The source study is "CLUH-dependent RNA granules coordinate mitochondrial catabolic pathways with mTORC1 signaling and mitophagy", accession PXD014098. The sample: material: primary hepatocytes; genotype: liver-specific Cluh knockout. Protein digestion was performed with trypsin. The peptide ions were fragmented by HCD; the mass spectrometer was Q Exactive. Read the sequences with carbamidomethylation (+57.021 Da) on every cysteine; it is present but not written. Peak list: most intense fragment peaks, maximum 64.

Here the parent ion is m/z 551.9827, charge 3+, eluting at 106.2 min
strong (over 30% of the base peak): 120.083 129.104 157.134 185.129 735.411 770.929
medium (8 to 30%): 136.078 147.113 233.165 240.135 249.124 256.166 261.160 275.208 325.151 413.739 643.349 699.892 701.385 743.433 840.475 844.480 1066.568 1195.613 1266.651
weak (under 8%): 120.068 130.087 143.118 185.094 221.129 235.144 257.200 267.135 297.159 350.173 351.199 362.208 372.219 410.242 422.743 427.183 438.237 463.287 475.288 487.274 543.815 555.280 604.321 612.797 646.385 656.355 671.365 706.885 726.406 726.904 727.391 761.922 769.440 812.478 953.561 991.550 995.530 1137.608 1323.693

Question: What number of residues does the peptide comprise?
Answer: It contains 14 residues.

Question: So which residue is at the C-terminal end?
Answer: Lysine, K.

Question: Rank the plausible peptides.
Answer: IAALWRELPEAEKK
Estimated confidence: 0.99
Alternatives: -

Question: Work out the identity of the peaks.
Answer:
m/z 130.09: y1-NH3
m/z 147.11: y1
m/z 157.13: a2
m/z 185.13: b2
m/z 256.17: b3
m/z 257.20: y2-H2O
m/z 275.21: y2
m/z 351.20: y6++
m/z 427.18: internal-PEAE
m/z 475.29: y4
m/z 555.28: internal-PEAEK
m/z 643.35: y10++
m/z 699.89: y11++
m/z 701.39: y6
m/z 726.41: y12-H2O++
m/z 726.90: y12-NH3++
m/z 735.41: y12++
m/z 761.92: y13-H2O++
m/z 770.93: y13++
m/z 812.48: a7
m/z 840.48: b7
m/z 953.56: b8

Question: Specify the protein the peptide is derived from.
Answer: Transcription factor A, mitochondrial (Tfam, P40630), residues 83 to 96.

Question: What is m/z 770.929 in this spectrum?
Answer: m/z 770.929 is assigned as y13++, that is, the last 13 residues (AALWRELPEAEKK), charge 2+.

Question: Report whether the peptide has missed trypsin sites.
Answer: n = 2; after R6 and K13.

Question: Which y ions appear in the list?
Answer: y1, y2, y4, y6, y10, y11, y12 and y13.